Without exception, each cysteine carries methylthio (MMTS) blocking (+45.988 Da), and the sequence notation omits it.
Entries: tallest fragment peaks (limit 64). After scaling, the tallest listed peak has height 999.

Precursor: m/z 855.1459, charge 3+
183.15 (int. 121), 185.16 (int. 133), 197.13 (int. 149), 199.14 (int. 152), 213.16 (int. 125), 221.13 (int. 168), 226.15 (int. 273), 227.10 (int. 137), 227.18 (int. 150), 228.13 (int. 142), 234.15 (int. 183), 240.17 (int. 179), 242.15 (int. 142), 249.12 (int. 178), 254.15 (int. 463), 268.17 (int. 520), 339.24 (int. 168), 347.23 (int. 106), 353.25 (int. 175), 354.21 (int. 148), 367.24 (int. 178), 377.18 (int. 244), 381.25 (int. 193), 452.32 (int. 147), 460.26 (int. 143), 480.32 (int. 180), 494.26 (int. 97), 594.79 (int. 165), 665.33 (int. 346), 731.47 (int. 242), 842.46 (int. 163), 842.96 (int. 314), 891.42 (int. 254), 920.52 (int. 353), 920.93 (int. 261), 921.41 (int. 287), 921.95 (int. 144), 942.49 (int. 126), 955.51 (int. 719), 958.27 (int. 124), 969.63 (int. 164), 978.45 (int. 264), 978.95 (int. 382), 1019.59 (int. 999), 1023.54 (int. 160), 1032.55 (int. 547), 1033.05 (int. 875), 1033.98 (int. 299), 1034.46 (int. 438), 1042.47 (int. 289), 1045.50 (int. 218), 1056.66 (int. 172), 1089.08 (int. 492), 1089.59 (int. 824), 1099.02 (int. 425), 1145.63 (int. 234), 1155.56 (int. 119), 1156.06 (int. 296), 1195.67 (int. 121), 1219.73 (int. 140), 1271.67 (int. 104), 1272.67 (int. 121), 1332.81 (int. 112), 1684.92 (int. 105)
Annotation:
354.21: b4
920.52: b9
1019.59: b10
842.46: b15++
955.51: b17++
1032.55: b19++
1089.08: b20++
1145.63: b21++
1023.54: b19-H2O++
268.17: PGL internal
381.25: PGLL internal
480.32: PGLLV internal
494.26: PEPGL internal
665.33: PKYEF internal
842.96: b15++ isotope
1033.05: b19++ isotope
1089.59: b20++ isotope
Proposed peptides:
* KGPAPLNLEVPKYEFPEPGLLVVG (90%)
Chemical formula: C122H191N27O33 | Calculated mass: 2562.4098 Da | Intensity explained: 44% | Bonds covered: 8 of 23 | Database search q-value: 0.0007 | From protein: Cytochrome b-c1 complex subunit Rieske, mitochondrial (Q0PWT1)

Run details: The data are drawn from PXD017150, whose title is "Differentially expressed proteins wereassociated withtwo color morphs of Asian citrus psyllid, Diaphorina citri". The sample comes from Diaphorina citri. Protease used: trypsin. Instrument = Q Exactive.